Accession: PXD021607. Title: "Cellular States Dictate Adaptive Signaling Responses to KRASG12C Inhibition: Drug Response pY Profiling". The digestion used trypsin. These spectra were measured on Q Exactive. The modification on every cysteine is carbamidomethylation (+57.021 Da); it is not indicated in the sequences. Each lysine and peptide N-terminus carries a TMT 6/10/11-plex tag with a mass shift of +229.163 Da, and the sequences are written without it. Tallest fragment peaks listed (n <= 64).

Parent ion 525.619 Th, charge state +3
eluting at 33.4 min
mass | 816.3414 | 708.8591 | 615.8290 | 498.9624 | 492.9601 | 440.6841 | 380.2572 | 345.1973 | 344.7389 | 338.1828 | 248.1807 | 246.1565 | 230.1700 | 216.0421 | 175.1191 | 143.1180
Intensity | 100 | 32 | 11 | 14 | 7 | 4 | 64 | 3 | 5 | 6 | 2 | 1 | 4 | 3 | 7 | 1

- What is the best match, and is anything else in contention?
  DLY[Phospho]DAGVKR 0.90

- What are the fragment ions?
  {"175.1191": "y1", "216.0421": "imm(Y(ph))", "230.1700": "cleaved tag", "344.7389": "y4++", "345.1973": "b1", "380.2572": "y5++", "492.9601": "precursor-H3PO4+++", "615.8290": "y8++", "816.3414": "b4"}

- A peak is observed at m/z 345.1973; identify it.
  What appears at m/z 345.1973 is b1, namely the first residue (D), charge 1+.

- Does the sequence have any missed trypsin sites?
  The count is 1, after K8.